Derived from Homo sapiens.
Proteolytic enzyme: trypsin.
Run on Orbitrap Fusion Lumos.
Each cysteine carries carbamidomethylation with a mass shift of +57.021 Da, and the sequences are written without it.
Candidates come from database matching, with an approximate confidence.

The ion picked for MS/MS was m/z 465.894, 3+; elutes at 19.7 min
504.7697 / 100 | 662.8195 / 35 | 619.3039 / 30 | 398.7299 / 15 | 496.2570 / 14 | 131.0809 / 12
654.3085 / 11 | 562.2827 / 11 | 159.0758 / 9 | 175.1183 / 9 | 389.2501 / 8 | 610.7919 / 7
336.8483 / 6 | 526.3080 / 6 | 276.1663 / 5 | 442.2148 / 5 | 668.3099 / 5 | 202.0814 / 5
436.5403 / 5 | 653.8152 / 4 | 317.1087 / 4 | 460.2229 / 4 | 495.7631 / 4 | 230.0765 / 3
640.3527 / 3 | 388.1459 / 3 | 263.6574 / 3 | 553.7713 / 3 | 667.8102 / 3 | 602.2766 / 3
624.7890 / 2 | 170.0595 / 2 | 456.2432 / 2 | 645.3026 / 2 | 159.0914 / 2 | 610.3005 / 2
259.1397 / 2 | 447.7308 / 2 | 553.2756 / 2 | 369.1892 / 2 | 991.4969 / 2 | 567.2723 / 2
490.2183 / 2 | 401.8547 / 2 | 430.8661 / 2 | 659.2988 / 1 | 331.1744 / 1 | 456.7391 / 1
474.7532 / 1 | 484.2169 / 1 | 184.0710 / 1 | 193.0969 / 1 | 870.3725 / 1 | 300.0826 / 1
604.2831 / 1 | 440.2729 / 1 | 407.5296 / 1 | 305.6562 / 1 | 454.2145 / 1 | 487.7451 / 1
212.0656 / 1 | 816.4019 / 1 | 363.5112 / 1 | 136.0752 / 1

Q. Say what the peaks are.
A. 131.0809: a2, 159.0758: b2, 175.1183: y1, 184.0710: internal-SN-18, 202.0814: internal-SN, 230.0765: internal-ND, 259.1397: y2-17, 263.6574: y4^2, 276.1663: y2, 317.1087: internal-SND, 369.1892: internal-PDR, 388.1459: b4, 389.2501: y3, 398.7299: y6^2, 442.2148: y11^3, 447.7308: y7-17^2, 456.2432: y7^2, 460.2229: parent-17^3, 484.2169: internal-DPDR, 495.7631: y8-18^2, 496.2570: y8-17^2, 504.7697: y8^2, 526.3080: y4, 553.2756: y9-18^2, 553.7713: y9-17^2, 562.2827: y9^2, 602.2766: b11-18^2, 610.3005: y10-18^2, 610.7919: y10-17^2, 619.3039: y10^2, 640.3527: y5, 653.8152: y11-18^2, 654.3085: y11-17^2, 662.8195: y11^2, 870.3725: b8, 991.4969: y8-17

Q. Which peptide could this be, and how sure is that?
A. ASNDPDRNHLTR (prob. 99%)